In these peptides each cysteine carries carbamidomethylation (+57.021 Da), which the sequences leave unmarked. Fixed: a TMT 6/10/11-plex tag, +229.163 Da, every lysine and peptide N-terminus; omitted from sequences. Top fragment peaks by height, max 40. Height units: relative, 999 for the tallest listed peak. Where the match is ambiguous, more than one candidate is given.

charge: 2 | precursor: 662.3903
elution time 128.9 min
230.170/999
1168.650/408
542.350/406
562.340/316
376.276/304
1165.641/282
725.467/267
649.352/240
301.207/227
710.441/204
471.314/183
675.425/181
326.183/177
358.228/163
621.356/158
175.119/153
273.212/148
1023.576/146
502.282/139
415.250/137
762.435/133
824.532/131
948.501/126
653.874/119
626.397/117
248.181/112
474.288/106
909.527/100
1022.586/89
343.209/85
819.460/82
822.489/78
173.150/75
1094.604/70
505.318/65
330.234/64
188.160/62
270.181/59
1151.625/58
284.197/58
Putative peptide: ANSFLGEK
How sure: very strong, 99%
Modified residues: only the fixed ones | Molecular formula: C54[13C]8H100N12[15N]2O17 | Matched intensity: 54% | Protein match: Complement C4-A (C4A, P0C0L4) | Protein's organism: Homo sapiens | Measured neutral mass: 1322.766 Da
Ions assigned:
230.170/999 <intact tag>
1168.650/408 <?>
542.350/406 <?>
562.340/316 <y3+>
376.276/304 <y1+>
1165.641/282 <?>
725.467/267 <?>
649.352/240 <b4+>
301.207/227 <b1+>
710.441/204 <?>
471.314/183 <?>
675.425/181 <y4+>
326.183/177 <?>
358.228/163 <?>
621.356/158 <a4+>
175.119/153 <?>
273.212/148 <a1+>
1023.576/146 <y7+>
502.282/139 <b3+>
415.250/137 <b2+>
762.435/133 <b5+>
824.532/131 <?>
948.501/126 <b7+>
653.874/119 <p-NH3++>
626.397/117 <?>
248.181/112 <?>
474.288/106 <a3+>
909.527/100 <y6+>
1022.586/89 <?>
343.209/85 <?>
819.460/82 <b6+>
822.489/78 <y5+>
173.150/75 <?>
1094.604/70 <?>
505.318/65 <y2+>
330.234/64 <?>
188.160/62 <?>
270.181/59 <?>
1151.625/58 <?>
284.197/58 <?>

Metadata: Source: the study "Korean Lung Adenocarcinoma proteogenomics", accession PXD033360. Derived from Homo sapiens. Cryo-pulverized tissue lysed in 8 M urea, reduced, alkylated, LysC/trypsin digested, TMT 10-plex labelled, high-pH reversed-phase fractionated (24 fractions), nanoLC C18 50 cm, 180 min gradient, Q Exactive DDA HCD. Conditions of this sample: material: lung tissue; clinical group: never-smoker lung adenocarcinoma without EGFR or ALK alteration; extract: tryptic peptides, high-pH reversed-phase fraction, global proteome; fraction: 8. Digestion enzyme: trypsin. Acquired on Q Exactive with HCD.